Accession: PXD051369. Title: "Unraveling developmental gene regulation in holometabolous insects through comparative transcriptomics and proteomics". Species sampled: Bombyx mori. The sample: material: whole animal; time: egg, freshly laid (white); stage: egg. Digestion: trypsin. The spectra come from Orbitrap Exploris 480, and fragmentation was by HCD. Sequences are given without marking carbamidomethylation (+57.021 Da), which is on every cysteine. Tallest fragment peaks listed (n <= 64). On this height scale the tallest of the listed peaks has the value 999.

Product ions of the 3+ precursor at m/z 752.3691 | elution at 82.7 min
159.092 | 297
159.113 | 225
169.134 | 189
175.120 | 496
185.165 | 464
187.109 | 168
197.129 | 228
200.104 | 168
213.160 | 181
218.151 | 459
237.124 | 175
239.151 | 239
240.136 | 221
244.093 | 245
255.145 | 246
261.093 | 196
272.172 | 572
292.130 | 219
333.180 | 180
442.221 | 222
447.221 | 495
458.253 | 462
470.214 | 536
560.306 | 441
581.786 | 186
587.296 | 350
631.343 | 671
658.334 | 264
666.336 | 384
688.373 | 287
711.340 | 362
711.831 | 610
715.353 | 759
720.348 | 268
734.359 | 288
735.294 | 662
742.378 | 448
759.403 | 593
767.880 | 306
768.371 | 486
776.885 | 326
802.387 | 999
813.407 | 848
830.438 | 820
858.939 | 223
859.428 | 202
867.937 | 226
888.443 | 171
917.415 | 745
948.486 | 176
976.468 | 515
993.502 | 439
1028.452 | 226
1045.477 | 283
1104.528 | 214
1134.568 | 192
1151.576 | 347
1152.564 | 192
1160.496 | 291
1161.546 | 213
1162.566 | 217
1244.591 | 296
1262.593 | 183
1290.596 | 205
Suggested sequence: FNAHPVFYQGTYAQALNDAK (prob. 99%)
PTMs: none | Formula: C104H147N27O30 | Monoisotopic mass: 2254.0807 Da | Error: +2.1 ppm | Cleavages seen: 14 of 19 | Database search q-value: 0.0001 | Protein: UBX domain-containing protein (101739090, A0A8R1WNE8) | Position in protein: 148-167 | Organism: Bombyx mori | Measured neutral mass: 2254.085 Da | Order not fixed by the main ion series: F1-H4, P5-V6, A19-K20
Annotation:
159.092 | 297 <unknown>
159.113 | 225 <unknown>
169.134 | 189 <unknown>
175.120 | 496 <unknown>
185.165 | 464 <unknown>
187.109 | 168 <unknown>
197.129 | 228 <unknown>
200.104 | 168 <unknown>
213.160 | 181 <unknown>
218.151 | 459 <y2>
237.124 | 175 <unknown>
239.151 | 239 <unknown>
240.136 | 221 <unknown>
244.093 | 245 <unknown>
255.145 | 246 <unknown>
261.093 | 196 <unknown>
272.172 | 572 <unknown>
292.130 | 219 <unknown>
333.180 | 180 <y3>
442.221 | 222 <a4>
447.221 | 495 <y4>
458.253 | 462 <unknown>
470.214 | 536 <b4>
560.306 | 441 <y5>
581.786 | 186 <unknown>
587.296 | 350 <unknown>
631.343 | 671 <y6>
658.334 | 264 <unknown>
666.336 | 384 <b6>
688.373 | 287 <unknown>
711.340 | 362 <unknown>
711.831 | 610 <unknown>
715.353 | 759 <unknown>
720.348 | 268 <unknown>
734.359 | 288 <unknown>
735.294 | 662 <unknown>
742.378 | 448 <y7-NH3>
759.403 | 593 <y7>
767.880 | 306 <unknown>
768.371 | 486 <unknown>
776.885 | 326 <unknown>
802.387 | 999 <unknown>
813.407 | 848 <b7>
830.438 | 820 <y8>
858.939 | 223 <unknown>
859.428 | 202 <unknown>
867.937 | 226 <unknown>
888.443 | 171 <unknown>
917.415 | 745 <unknown>
948.486 | 176 <unknown>
976.468 | 515 <b8>
993.502 | 439 <y9>
1028.452 | 226 <unknown>
1045.477 | 283 <unknown>
1104.528 | 214 <b9>
1134.568 | 192 <unknown>
1151.576 | 347 <y11>
1152.564 | 192 <unknown>
1160.496 | 291 <unknown>
1161.546 | 213 <b10>
1162.566 | 217 <unknown>
1244.591 | 296 <b11-H2O>
1262.593 | 183 <b11>
1290.596 | 205 <unknown>